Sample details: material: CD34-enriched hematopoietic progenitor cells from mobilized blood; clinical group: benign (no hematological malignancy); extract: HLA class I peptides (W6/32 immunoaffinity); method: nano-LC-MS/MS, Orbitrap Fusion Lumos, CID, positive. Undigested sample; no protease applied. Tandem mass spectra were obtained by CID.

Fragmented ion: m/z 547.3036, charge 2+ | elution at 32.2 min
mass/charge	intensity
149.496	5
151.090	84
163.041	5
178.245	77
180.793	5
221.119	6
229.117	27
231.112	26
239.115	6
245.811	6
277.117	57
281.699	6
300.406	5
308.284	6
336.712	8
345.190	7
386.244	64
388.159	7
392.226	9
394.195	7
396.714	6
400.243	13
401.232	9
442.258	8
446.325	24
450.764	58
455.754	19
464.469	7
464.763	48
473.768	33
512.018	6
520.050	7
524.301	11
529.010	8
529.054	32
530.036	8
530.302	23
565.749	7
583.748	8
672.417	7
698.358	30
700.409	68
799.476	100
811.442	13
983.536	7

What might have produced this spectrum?
RSTGKGIVEF
Conf.: 0.99
Close rivals: none close

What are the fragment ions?
y2-18 = 277.117; b3 = 345.190; y3 = 394.195; b8^2+ = 400.243; b9-18^2+ = 455.754; b9^2+ = 464.763; b5 = 530.302; a7 = 672.417; b7 = 700.409; b8 = 799.476

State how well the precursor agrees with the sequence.
m/z calculated: 547.3037. Resulting error: -0.1 ppm.